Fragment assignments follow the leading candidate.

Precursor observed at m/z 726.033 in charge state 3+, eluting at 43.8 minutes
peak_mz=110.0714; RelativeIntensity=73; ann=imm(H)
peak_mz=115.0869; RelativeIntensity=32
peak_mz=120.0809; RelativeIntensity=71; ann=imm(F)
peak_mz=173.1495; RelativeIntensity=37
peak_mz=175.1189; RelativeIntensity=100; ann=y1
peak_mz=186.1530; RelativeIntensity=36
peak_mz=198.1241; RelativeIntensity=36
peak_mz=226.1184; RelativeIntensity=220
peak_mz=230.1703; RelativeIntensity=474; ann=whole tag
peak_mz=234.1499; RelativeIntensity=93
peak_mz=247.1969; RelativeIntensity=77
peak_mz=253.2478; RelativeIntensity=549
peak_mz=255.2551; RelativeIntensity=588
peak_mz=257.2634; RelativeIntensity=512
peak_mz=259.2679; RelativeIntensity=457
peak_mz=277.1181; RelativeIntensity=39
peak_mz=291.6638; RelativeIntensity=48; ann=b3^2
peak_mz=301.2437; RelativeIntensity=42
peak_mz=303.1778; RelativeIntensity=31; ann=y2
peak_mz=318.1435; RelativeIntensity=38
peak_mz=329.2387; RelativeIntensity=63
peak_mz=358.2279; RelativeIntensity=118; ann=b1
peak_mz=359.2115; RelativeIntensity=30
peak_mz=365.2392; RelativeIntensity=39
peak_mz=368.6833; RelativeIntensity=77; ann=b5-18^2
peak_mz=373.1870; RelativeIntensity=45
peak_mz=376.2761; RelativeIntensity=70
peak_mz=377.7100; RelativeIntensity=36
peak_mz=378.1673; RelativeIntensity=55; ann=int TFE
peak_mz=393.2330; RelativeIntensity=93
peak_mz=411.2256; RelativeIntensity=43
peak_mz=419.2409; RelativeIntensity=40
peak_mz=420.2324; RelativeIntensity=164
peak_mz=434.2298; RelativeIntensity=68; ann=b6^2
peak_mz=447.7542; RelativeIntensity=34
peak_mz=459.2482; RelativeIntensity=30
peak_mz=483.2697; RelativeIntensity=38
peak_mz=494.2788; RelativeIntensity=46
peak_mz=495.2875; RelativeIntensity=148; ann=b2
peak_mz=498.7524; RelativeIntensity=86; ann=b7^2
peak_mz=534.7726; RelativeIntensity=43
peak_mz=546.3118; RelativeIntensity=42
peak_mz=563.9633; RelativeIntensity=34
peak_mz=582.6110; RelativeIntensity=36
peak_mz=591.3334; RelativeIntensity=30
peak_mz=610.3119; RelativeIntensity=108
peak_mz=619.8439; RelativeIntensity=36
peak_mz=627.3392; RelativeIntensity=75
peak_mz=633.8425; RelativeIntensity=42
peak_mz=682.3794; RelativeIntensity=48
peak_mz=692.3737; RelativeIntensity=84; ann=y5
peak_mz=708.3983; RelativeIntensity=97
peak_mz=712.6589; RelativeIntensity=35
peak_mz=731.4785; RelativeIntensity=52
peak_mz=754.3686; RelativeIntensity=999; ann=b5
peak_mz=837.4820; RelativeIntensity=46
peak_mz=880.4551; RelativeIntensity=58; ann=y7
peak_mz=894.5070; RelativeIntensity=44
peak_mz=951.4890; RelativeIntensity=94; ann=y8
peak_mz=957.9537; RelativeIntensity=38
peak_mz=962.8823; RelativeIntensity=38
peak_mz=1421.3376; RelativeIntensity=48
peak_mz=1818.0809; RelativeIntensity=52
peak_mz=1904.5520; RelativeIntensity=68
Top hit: [+229.1629]-QHSGDIEASAASTFEIQR
Estimated confidence: 99%
Modifications: a TMT 6/10/11-plex tag on the N-terminus
Elemental formula: C89[13C]4H147N26[15N]O33
Calculated mass: 2175.0759 Da
Share of listed intensity explained: 36%
Protein: 60S acidic ribosomal protein P3 (KIW84_071542, A0A9D4ZW65)

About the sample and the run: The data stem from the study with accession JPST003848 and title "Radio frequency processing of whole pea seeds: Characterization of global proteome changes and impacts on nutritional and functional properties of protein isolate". The sample under study is from Lathyrus oleraceus subsp. oleraceus. Proteins were proteolysed with trypsin. Instrument for these spectra: Q Exactive.